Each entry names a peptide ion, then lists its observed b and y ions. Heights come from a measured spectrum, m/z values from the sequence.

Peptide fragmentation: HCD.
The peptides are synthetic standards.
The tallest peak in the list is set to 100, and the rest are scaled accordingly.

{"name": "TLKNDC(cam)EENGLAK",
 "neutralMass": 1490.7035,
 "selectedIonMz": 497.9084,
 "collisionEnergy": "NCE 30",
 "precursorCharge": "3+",
 "peaks": [[147.113, 30, "y1"], [215.139, 40, "b2"], [218.150, 49, "y2"], [286.656, 3, "b5++"], [331.234, 7, "y3"], [388.255, 30, "y4"], [431.192, 3, "b7++"], [457.277, 16, "b4"], [460.711, 7, "y8++"], [502.298, 64, "y5"], [572.304, 5, "b5"], [631.341, 65, "y6"], [639.293, 100, "y11++"], [695.835, 12, "y12++"], [732.334, 7, "b6"], [760.384, 32, "y7"], [861.377, 7, "b7"], [920.414, 35, "y8"], [990.420, 3, "b8"], [1035.441, 30, "y9"]]}

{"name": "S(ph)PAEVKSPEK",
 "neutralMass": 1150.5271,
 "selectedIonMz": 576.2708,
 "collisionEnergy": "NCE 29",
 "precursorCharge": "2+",
 "peaks": [[147.113, 14, "y1"], [265.058, 6, "b2"], [336.096, 6, "b3"], [373.208, 16, "y3"], [408.727, 5, "y7++"], [444.245, 21, "y8++"], [460.240, 18, "y4"], [465.138, 5, "b4"], [492.772, 69, "y9++"], [588.335, 16, "y5"], [687.404, 25, "y6"], [692.302, 2, "b6"], [816.446, 100, "y7"], [887.483, 13, "y8"], [984.536, 3, "y9"], [1005.429, 3, "b9"]]}

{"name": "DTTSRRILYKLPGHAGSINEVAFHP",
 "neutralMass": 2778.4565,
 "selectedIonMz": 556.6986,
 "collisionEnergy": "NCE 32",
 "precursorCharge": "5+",
 "peaks": [[116.071, 34, "y1"], [217.082, 4, "b2"], [236.121, 7, "y4++"], [253.130, 29, "y2"], [285.655, 2, "y5++"], [400.198, 17, "y3"], [449.930, 12, "b11+++"], [471.235, 83, "y4"], [546.974, 21, "b14+++"], [553.801, 8, "b9++"], [570.303, 23, "y5"], [570.653, 21, "b15+++"], [589.660, 21, "b16+++"], [617.849, 14, "b10++"], [618.671, 100, "b17+++"], [656.366, 33, "b18+++"], [674.391, 9, "b11++"], [688.374, 9, "y19+++"], [694.380, 85, "b19+++"], [699.346, 9, "y6"], [737.394, 53, "b20+++"], [751.428, 13, "b13++"], [819.957, 9, "b14++"], [883.987, 3, "b16++"]]}

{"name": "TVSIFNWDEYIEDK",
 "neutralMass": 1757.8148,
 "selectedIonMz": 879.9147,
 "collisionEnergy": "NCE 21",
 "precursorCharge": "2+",
 "peaks": [[147.113, 6, "y1"], [201.123, 85, "b2"], [262.140, 20, "y2"], [288.155, 44, "b3"], [391.182, 40, "y3"], [401.239, 23, "b4"], [504.266, 20, "y4"], [548.308, 15, "b5"], [606.264, 1, "y9++"], [662.351, 9, "b6"], [667.330, 15, "y5"], [679.799, 28, "y10++"], [736.341, 11, "y11++"], [779.857, 70, "y12++"], [796.372, 11, "y6"], [829.391, 4, "y13++"], [848.430, 7, "b7"], [911.399, 44, "y7"], [963.457, 4, "b8"], [1092.500, 3, "b9"], [1097.479, 42, "y8"], [1211.521, 72, "y9"], [1255.563, 3, "b10"], [1358.590, 100, "y10"], [1368.647, 4, "b11"], [1471.674, 16, "y11"], [1497.690, 2, "b12"], [1558.706, 63, "y12"], [1612.717, 1, "b13"]]}

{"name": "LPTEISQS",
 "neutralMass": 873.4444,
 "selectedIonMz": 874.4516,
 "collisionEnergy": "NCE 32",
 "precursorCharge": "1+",
 "peaks": [[211.144, 10, "b2"], [312.192, 13, "b3"], [321.140, 5, "y3"], [441.234, 100, "b4"], [554.318, 31, "b5"], [641.350, 10, "b6"], [761.368, 9, "y7"], [769.409, 6, "b7"]]}

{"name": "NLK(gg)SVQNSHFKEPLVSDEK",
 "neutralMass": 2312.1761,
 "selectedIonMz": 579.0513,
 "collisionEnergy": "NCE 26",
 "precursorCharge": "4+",
 "peaks": [[147.113, 8, "y1"], [228.134, 15, "b2"], [276.155, 44, "y2"], [394.213, 26, "y7++"], [470.272, 22, "b3"], [478.214, 23, "y4"], [522.782, 5, "y9++"], [541.946, 6, "b13+++"], [553.278, 27, "y14+++"], [557.304, 17, "b4"], [561.786, 4, "b9++"], [577.283, 35, "y5"], [579.641, 34, "b14+++"], [586.300, 6, "y15+++"], [596.316, 4, "y10++"], [612.664, 7, "b15+++"], [615.311, 49, "y16+++"], [664.846, 10, "y11++"], [680.017, 42, "b17+++"], [690.367, 19, "y6"], [696.024, 100, "y17+++"], [699.368, 6, "b11++"], [708.362, 6, "y12++"], [723.031, 7, "b18+++"], [733.718, 11, "y18+++"], [763.889, 12, "b12++"], [765.383, 14, "y13++"], [787.420, 16, "y7"], [829.413, 16, "y14++"]]}

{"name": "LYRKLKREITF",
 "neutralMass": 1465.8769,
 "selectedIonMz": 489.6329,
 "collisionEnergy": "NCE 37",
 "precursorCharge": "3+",
 "peaks": [[166.086, 100, "y1"], [267.134, 21, "y2"], [277.155, 4, "b2"], [337.721, 6, "b5++"], [401.769, 2, "b6++"], [433.256, 8, "b3"], [479.819, 21, "b7++"], [544.340, 88, "b8++"], [561.351, 14, "b4"], [595.872, 11, "y9++"], [600.882, 27, "b9++"], [651.406, 17, "b10++"], [665.362, 7, "y5"], [674.435, 4, "b5"], [677.404, 44, "y10++"], [793.457, 8, "y6"], [802.530, 4, "b6"], [906.541, 3, "y7"], [1034.636, 1, "y8"]]}

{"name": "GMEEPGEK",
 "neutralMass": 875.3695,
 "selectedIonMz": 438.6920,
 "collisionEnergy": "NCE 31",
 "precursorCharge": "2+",
 "peaks": [[147.113, 5, "y1"], [189.069, 19, "b2"], [215.618, 6, "y4++"], [276.155, 4, "y2"], [318.112, 3, "b3"], [333.177, 8, "y3"], [410.181, 2, "y7++"], [430.230, 100, "y4"], [559.272, 11, "y5"], [688.315, 48, "y6"]]}

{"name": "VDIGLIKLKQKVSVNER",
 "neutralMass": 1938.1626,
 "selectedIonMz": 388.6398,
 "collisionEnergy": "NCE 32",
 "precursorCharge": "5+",
 "peaks": [[175.119, 75, "y1"], [209.606, 3, "y3++"], [215.103, 24, "b2"], [304.162, 71, "y2"], [328.187, 2, "b3"], [370.239, 5, "b7++"], [385.208, 9, "b4"], [416.238, 5, "y7++"], [418.204, 100, "y3"], [443.605, 12, "y11+++"], [480.267, 2, "y8++"], [481.300, 18, "y12+++"], [517.273, 13, "y4"], [518.995, 6, "y13+++"], [538.002, 50, "y14+++"], [544.315, 13, "y9++"], [600.857, 23, "y10++"], [604.305, 77, "y5"], [664.904, 31, "y11++"], [703.373, 30, "y6"], [711.956, 3, "b13++"], [721.446, 15, "y12++"], [831.468, 13, "y7"], [959.527, 8, "y8"]]}

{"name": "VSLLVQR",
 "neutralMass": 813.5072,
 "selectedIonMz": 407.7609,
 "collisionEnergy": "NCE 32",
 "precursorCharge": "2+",
 "peaks": [[175.119, 17, "y1"], [187.108, 17, "b2"], [300.192, 3, "b3"], [303.178, 12, "y2"], [402.246, 55, "y3"], [413.276, 2, "b4"], [515.330, 74, "y4"], [628.414, 70, "y5"], [715.446, 100, "y6"]]}

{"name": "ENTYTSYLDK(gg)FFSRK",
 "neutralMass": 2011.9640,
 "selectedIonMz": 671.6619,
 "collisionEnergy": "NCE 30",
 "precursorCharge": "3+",
 "peaks": [[147.113, 7, "y1"], [244.093, 9, "b2"], [345.140, 4, "b3"], [390.246, 6, "y3"], [463.764, 4, "y6++"], [521.277, 7, "y7++"], [537.314, 8, "y4"], [577.819, 6, "y8++"], [659.351, 14, "y9++"], [684.383, 9, "y5"], [702.867, 48, "y10++"], [753.391, 100, "y11++"], [834.923, 33, "y12++"], [885.446, 26, "y13++"], [926.521, 7, "y6"], [942.468, 7, "y14++"], [1041.548, 8, "y7"], [1154.632, 7, "y8"]]}

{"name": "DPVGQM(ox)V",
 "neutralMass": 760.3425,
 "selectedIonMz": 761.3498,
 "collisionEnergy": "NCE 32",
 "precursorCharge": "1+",
 "peaks": [[213.087, 33, "b2"], [265.122, 100, "y2"], [312.155, 46, "b3"], [369.177, 35, "b4"], [393.180, 12, "y3"], [450.202, 22, "y4"], [497.235, 50, "b5"], [549.270, 7, "y5"], [644.271, 25, "b6"], [646.323, 13, "y6"]]}